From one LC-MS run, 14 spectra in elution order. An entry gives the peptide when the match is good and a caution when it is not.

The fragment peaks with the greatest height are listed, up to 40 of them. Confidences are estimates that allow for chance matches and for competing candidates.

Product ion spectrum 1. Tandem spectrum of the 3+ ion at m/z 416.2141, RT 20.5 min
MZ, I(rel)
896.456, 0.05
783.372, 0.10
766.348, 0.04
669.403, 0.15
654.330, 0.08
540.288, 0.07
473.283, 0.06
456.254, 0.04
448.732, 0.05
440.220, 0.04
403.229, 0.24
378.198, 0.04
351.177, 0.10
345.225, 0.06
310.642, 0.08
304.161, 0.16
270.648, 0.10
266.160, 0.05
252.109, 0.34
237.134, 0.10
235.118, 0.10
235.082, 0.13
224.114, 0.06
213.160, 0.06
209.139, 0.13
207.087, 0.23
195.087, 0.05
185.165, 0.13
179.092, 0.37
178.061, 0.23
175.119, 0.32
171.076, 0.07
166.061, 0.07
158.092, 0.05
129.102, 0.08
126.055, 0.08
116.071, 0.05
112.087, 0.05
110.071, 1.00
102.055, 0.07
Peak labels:
102.055  immonium E
110.071  immonium H
112.087  immonium R-NH3
158.092  y1-NH3
175.119  y1
185.165  int VL-CO
209.139  int HV-CO
213.160  int VL
224.114  a2
237.134  int HV
252.109  b2
270.648  y4++
304.161  y2
351.177  b3
378.198  y9+++
403.229  y3
440.220  y7-NH3++
448.732  y7++
540.288  y4
654.330  y5
766.348  y6-NH3
783.372  y6
896.456  y7
Best hit: [Carbamidomethyl]-GHVLENHVER (possible); GH[Carbamidomethyl]VLENHVER (unlikely)
The site of the modification is ambiguous.

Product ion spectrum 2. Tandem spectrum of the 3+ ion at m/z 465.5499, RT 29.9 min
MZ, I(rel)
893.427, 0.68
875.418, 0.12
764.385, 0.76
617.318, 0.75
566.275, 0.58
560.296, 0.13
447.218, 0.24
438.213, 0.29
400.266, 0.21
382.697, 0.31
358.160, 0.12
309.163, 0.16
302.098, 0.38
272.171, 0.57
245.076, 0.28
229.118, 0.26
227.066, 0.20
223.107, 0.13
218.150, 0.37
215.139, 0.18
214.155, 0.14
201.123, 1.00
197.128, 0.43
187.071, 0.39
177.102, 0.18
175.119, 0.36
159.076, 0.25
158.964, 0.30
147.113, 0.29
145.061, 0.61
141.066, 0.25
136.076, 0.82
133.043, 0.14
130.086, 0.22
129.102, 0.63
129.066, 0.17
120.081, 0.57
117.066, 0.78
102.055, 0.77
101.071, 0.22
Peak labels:
102.055  immonium E
117.066  a2
120.081  immonium F
133.043  immonium C(cam)
145.061  b2
159.076  int GE-CO
175.119  y1
187.071  int GE
201.123  int DI-CO
227.066  int ED-H2O
229.118  int DI
245.076  int ED
272.171  y2
302.098  int GED
309.163  y5++
358.160  int EDI
382.697  y6++
400.266  y3
438.213  y7-H2O++
447.218  y7++
560.296  y4
617.318  y5
764.385  y6
875.418  y7-H2O
893.427  y7
Best hit: SGEDIEFGC[Carbamidomethyl]KPR (confident)
Mods: carbamidomethylation on C9
Molecular formula: C58H91N17O21S
Calculated monoisotopic mass: 1393.6296 Da
Precursor mass error: -1.2 ppm
Explained intensity: 68%
Cleavages seen: 8 of 11
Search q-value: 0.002
Source protein: Complement factor H-related 1 (Cfhr1, Q61406)

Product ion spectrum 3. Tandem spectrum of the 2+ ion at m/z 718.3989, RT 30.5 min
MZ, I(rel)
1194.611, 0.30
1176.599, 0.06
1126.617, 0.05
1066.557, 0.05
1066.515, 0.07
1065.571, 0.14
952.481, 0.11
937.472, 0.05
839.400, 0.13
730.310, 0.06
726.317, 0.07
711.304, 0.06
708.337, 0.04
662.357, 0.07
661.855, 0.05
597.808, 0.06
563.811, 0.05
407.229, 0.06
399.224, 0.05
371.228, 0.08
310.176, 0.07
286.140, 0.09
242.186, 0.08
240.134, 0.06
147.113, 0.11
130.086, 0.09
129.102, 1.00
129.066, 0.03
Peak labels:
129.102  y1-H2O
130.086  y1-NH3
147.113  y1
242.186  b2
310.176  y2
371.228  b3
563.811  b9++
597.808  y9++
661.855  y10++
662.357  y10++ isotope
726.317  y5
839.400  y6
952.481  y7
1065.571  y8
1126.617  b9
1176.599  y9-H2O
1194.611  y9
Best hit: IKELIIHQEYK and a sodium ion in place of a proton (+21.982 Da), position not fixed by the fragments (probable)
Source protein: Plasma kallikrein (Klkb1, P26262)

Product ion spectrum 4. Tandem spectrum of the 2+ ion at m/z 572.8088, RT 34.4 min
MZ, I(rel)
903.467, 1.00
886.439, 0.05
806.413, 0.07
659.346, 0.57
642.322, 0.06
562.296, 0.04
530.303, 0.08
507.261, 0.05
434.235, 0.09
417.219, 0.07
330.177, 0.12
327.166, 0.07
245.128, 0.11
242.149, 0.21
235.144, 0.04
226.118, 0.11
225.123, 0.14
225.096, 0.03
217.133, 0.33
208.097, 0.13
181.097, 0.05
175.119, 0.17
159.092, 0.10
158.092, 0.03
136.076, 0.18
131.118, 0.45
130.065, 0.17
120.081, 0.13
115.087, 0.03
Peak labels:
120.081  immonium F
158.092  y1-NH3
175.119  y1
217.133  int PF-CO
225.123  b2-NH3
226.118  int QP
242.149  b2
245.128  int PF
327.166  int PQT
330.177  y6++
434.235  y4
507.261  y9-H2O++
562.296  y5
642.322  y6-NH3
659.346  y6
806.413  y7
886.439  y8-NH3
903.467  y8
Best hit: IQPFPQTASR (confident)
Mods: none
Molecular formula: C51H81N15O15
Calculated monoisotopic mass: 1143.6037 Da
Precursor mass error: -0.5 ppm
Explained intensity: 72%
Cleavages seen: 6 of 9
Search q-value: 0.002
Source protein: Histidine-rich glycoprotein (Hrg, Q9ESB3)

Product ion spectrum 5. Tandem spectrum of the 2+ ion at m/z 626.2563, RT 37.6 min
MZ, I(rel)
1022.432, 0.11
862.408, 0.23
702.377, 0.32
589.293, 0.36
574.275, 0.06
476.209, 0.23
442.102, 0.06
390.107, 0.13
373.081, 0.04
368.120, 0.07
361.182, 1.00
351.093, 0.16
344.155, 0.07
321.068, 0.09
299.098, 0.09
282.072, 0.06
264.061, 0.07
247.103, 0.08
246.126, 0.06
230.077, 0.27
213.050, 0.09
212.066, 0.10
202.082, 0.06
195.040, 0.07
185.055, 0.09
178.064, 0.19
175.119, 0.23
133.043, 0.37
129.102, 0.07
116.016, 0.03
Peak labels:
133.043  immonium C(cam)
175.119  y1
202.082  a2
212.066  b2-H2O
213.050  b2-NH3
230.077  b2
321.068  int C[Carbamidomethyl]C[Carbamidomethyl]
344.155  y2-NH3
361.182  y2
373.081  b3-NH3
390.107  b3
476.209  y3
589.293  y4
702.377  y5
862.408  y6
1022.432  y7
Best hit: DNC[Carbamidomethyl]C[Carbamidomethyl]ILDE[Carbamidomethyl]R (likely)

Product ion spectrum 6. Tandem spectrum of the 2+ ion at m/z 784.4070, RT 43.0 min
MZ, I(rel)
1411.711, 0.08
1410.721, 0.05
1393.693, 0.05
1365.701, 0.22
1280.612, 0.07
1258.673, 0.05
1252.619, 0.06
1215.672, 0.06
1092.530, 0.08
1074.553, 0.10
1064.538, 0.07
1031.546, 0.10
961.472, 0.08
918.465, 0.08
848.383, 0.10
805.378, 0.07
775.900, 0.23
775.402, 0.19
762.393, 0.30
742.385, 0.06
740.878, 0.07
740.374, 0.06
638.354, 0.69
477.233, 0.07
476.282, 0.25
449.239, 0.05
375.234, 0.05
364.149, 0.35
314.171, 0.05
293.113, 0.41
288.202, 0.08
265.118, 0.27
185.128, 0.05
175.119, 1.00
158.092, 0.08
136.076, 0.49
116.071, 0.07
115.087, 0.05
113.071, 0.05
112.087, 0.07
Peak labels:
112.087  immonium R-NH3
136.076  immonium Y
158.092  y1-NH3
175.119  y1
185.128  int AL
265.118  a2
288.202  y2
293.113  b2
314.171  int EAL
364.149  b3
375.234  y3
449.239  a4
476.282  y4
477.233  b4
638.354  y11++
775.402  parent-H2O++
775.900  parent-NH3++
848.383  y7-NH3
961.472  y8-NH3
1064.538  a9
1074.553  y9-NH3
1092.530  b9
1252.619  a11
1258.673  y11-NH3
1280.612  b11
1365.701  a12
1393.693  b12
Best hit: YEALLLTHETSIR plus a sodium ion in place of a proton (+21.982 Da), site not determined (probable)
Source protein: Fibrinogen gamma chain (Fgg, Q8VCM7)

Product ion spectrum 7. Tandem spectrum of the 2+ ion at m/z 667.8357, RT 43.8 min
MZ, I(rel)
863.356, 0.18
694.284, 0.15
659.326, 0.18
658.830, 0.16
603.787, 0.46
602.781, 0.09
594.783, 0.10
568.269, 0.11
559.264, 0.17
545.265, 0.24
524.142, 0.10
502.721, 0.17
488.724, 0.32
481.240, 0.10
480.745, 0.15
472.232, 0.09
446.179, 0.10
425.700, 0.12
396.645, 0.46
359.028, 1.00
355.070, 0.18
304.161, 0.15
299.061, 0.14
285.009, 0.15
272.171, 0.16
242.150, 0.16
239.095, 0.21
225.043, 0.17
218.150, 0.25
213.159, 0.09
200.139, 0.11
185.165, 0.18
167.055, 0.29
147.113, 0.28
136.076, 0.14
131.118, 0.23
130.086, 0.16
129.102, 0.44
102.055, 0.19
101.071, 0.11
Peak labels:
101.071  immonium Q
129.102  y1-H2O
130.086  y1-NH3
147.113  y1
200.139  y2-H2O
218.150  y2
242.150  b2
602.781  y11-NH3++
658.830  parent-H2O++
659.326  parent-NH3++
Best hit: LQDQGPDVLLAK + a calcium ion in place of two protons (+37.947 Da) (site open) (possible)

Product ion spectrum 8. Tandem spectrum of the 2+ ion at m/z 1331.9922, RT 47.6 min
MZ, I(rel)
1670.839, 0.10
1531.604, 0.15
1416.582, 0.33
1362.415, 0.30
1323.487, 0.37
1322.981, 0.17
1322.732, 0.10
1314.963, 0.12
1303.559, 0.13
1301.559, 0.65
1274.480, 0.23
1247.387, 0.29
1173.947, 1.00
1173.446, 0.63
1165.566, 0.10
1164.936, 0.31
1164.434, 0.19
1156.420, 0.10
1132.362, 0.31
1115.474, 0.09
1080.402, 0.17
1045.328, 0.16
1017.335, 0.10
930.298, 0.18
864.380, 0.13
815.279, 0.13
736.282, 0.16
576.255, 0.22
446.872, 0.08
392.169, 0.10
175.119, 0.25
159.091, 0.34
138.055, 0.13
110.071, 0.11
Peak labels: no assignments
Best hit: no peptide assigned

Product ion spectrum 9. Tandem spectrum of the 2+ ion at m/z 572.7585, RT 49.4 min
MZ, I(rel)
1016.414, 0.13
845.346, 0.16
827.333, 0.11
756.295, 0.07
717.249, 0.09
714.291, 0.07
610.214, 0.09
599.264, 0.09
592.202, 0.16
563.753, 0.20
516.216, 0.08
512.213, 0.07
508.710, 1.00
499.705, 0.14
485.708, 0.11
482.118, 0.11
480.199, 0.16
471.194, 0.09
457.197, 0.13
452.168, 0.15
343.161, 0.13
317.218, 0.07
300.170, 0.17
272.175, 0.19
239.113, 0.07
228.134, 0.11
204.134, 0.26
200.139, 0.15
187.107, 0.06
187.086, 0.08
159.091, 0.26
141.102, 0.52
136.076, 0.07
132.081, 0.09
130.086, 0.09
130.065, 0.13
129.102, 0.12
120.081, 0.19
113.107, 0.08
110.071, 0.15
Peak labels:
120.081  immonium F
129.102  y1-H2O
130.086  y1-NH3
159.091  immonium W
187.107  y2-NH3
204.134  y2
272.175  a2
300.170  b2
516.216  y9++
563.753  parent-H2O++
610.214  y6-NH3
756.295  y7-H2O
827.333  y8-H2O
845.346  y8
Best hit: LWAFDAAQGK and a calcium ion in place of two protons (+37.947 Da), position not fixed by the fragments (possible)

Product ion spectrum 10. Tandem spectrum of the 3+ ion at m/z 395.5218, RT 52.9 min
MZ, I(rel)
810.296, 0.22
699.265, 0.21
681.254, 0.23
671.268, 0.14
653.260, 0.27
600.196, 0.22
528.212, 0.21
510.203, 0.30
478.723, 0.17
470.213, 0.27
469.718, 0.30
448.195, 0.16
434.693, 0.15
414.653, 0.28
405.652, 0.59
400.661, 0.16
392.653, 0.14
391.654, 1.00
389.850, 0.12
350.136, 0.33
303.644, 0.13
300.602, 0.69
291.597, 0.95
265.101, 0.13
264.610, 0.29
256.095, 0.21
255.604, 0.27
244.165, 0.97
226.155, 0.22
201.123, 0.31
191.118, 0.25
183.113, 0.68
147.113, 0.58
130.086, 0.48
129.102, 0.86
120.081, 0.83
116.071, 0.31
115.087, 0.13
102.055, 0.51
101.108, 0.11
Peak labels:
101.108  immonium K
102.055  a1
120.081  immonium F
129.102  y1-H2O
130.086  y1-NH3
147.113  y1
201.123  a2
226.155  y2-H2O
244.165  y2
434.693  y7-NH3++
469.718  y8-H2O++
470.213  y8-NH3++
478.723  y8++
600.196  b5
671.268  a6
681.254  b6-H2O
699.265  b6
810.296  b7-H2O
Best hit: EVAFDVEIPK + a calcium ion in place of two protons (+37.947 Da) (site open) (probable)
Source protein: Inter-alpha-trypsin inhibitor heavy chain H1 (Itih1, Q61702)

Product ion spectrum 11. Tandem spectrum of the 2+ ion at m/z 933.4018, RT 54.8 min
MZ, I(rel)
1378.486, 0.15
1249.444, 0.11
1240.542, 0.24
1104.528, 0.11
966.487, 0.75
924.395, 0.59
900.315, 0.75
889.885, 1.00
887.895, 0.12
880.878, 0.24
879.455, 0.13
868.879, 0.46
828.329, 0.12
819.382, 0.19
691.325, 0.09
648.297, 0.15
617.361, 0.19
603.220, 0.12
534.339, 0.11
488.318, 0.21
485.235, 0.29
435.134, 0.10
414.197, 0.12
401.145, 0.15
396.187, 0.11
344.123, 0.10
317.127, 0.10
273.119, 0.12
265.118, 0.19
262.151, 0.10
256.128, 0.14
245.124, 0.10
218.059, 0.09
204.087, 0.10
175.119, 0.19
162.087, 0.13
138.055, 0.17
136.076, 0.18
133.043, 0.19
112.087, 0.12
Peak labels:
112.087  immonium R-NH3
133.043  immonium C(cam)
136.076  immonium Y
218.059  int C[Carbamidomethyl]G
245.124  y2-NH3
262.151  y2
265.118  a2
317.127  int C[Carbamidomethyl]GV
435.134  b3-H2O
488.318  y4
617.361  y5
868.879  y15++
880.878  b15++
900.315  b8
924.395  parent-H2O++
966.487  y8
1240.542  y11-NH3
1249.444  b11
1378.486  b12
Best hit: EYC[Carbamidomethyl]GVPGDGYEELIRS plus a sodium ion in place of a proton (+21.982 Da), site not determined (possible)

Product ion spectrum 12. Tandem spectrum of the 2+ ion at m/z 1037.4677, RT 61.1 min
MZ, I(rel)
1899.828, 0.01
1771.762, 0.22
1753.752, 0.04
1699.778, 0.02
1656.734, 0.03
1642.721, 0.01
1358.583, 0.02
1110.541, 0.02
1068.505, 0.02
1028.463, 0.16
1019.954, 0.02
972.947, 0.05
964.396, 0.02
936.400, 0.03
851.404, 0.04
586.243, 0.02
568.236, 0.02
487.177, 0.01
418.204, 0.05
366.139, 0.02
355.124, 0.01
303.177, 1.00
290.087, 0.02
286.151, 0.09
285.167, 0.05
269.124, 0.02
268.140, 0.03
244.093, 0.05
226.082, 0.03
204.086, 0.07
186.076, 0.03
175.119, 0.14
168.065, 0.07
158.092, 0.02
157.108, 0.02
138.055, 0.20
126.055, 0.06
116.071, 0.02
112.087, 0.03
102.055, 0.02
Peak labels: no assignments
Best hit: none found

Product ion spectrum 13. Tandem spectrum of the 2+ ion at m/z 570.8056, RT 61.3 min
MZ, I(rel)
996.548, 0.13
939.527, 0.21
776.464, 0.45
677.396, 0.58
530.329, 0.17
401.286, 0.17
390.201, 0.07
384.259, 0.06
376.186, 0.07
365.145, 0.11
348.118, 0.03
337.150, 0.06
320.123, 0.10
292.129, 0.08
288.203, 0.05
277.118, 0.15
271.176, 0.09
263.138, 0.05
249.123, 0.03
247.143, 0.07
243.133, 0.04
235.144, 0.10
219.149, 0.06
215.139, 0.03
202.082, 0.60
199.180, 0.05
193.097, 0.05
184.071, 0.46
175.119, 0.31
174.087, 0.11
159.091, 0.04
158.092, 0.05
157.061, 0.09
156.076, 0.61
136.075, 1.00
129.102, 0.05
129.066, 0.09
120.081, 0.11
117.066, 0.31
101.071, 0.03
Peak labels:
117.066  a1
120.081  immonium F
136.075  immonium Y
158.092  y1-NH3
174.087  a2
175.119  y1
184.071  b2-H2O
202.082  b2
215.139  int EL-CO
219.149  int VF-CO
235.144  int YV-CO
243.133  int EL
247.143  int VF
249.123  int FE-CO
263.138  int YV
271.176  y2-NH3
277.118  int FE
288.203  y2
337.150  a3
365.145  b3
376.186  int VFE
384.259  y3-NH3
390.201  int FEL
401.286  y3
530.329  y4
677.396  y5
776.464  y6
939.527  y7
996.548  y8
Best hit: [Carbamidomethyl]-SGYVFELLR (probable)
Mods: carbamidomethylation on the N-terminus
Molecular formula: C53H81N13O15
Calculated monoisotopic mass: 1139.5975 Da
Precursor mass error: -0.8 ppm
Explained intensity: 82%
Cleavages seen: 8 of 8
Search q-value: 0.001
Source protein: Histidine-rich glycoprotein (Hrg, Q9ESB3)

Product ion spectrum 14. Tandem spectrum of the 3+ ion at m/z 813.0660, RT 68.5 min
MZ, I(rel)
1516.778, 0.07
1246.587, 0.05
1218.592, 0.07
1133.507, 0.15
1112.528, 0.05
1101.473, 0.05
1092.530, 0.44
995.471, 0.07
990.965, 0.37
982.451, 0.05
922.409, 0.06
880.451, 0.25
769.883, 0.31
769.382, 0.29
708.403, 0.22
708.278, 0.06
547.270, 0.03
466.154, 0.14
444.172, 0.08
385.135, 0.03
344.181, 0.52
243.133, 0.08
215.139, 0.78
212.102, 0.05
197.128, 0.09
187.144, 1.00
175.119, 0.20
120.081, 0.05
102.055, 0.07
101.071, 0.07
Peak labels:
102.055  immonium E
120.081  immonium F
175.119  y1
187.144  a2
197.128  b2-H2O
212.102  int PN
215.139  b2
243.133  int LE
344.181  b3
385.135  int PDGD
466.154  int PGSSD[Cation:Na]
708.403  y6
880.451  y8
922.409  b9
982.451  y19-NH3++
990.965  y19++
995.471  y9
1092.530  y10
1133.507  b11
1218.592  a12
1246.587  b12
Best hit: TLEIPGSSDPNIVPDGDFSSLVR and a sodium ion in place of a proton (+21.982 Da), position not fixed by the fragments (probable)
Source protein: Complement C4-B (C4b, P01029)

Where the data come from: Taxon: Mus musculus. The study used heparin affinity proteomics to identify heparin-binding proteins in pancreas and plasma of normal mice and mice with caerulein-induced acute pancreatitis. This dataset covers the heparin-bound fraction of plasma from normal mice and mice with acute pancreatitis. Citrated plasma diluted, heparin affinity chromatography, 2 M NaCl eluate adsorbed on StrataClean beads, on-bead trypsin digestion, yeast enolase spike; nanoLC C18 2 h gradient, Q Exactive top10 data-dependent acquisition, Top3 label-free quantification. The sample: strain: CD1; material: plasma; extract: heparin-bound fraction; health: normal pancreas. The protein sample was treated with trypsin for digestion. Tandem mass spectra were obtained on Q Exactive.